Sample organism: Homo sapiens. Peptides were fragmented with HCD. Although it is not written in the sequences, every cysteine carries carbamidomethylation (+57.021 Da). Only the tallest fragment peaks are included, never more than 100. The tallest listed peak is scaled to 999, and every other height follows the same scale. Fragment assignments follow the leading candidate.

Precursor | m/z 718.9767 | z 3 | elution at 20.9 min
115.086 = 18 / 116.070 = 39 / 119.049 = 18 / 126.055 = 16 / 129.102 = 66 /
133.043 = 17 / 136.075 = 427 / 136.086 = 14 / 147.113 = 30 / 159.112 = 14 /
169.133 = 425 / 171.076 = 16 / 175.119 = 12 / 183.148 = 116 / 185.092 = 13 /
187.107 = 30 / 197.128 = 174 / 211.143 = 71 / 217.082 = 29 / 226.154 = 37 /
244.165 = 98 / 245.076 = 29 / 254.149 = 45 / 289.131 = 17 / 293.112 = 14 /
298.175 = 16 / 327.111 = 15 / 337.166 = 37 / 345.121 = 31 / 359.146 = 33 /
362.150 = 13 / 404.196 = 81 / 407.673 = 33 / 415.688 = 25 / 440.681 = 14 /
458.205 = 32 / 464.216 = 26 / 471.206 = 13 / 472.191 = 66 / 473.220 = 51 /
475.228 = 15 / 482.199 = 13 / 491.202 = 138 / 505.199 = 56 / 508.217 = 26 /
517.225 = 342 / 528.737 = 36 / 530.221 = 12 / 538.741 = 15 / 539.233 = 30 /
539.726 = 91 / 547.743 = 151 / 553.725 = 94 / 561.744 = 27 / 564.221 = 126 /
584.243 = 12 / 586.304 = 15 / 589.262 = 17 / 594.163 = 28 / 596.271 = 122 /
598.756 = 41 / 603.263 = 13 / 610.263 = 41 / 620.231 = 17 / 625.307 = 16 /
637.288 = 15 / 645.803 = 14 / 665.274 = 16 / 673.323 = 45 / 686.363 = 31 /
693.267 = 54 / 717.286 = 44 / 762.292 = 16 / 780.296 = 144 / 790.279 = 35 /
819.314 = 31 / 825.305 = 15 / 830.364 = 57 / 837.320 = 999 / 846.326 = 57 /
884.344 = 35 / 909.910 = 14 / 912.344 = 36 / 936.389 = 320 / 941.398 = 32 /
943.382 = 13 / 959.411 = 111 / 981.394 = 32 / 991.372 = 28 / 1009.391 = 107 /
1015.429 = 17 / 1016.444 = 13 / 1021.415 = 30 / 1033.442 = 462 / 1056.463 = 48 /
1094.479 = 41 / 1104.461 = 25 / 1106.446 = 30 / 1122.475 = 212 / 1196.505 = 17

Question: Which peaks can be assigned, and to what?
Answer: y1+ +K 147.113 | y2+ +P 244.165 | y3+ +C 404.196 | y4+ +C 564.221 | y5+ +E 693.267 | y6+ +S 780.296 | y7+ +G 837.320 | y8+ +V 936.389 | y9+ +P 1033.442 | y9++ 517.225 | y10+ +Y 1196.505 | y10++ 598.756 | y17++ 1021.415 | b2+ +LP 211.143 | b3+ +S 298.175 | b4+ +C 458.205 | b5+ +K 586.304 | b7+ +ED 830.364 | b7++ 415.688 | b8+ +E 959.411 | b9+ +Y 1122.475 | b9++ 561.744 | b10++ +P 610.263 | y1-H2O+ 129.102 | y2-H2O+ 226.154 | y6-H2O+ 762.292 | y7-H2O+ 819.314 | y9-H2O+ 1015.429 | y9-H2O++ 508.217 | b8-H2O+ 941.398 | b8-H2O++ 471.206 | b9-H2O+ 1104.461 | a2+ 183.148 | a9+ 1094.479 | internal PV-CO 169.133 | internal PS 185.092 | internal PV 197.128 | internal SE 217.082 | internal ED 245.076 | internal PVG 254.149 | internal CK 289.131 | internal EY 293.112 | internal PSC-H2O 327.111 | internal PSC 345.121 | internal PSCK 473.220 | internal PSCKED 717.286 | imm C(cam) 133.043 | imm Y 136.075

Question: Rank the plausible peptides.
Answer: LPSCKEDEYPVGSECCPK
P(correct): 99%

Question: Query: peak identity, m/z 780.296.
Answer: Peak m/z 780.296 -> y6+: the last 6 residues (SECCPK), charge 1+.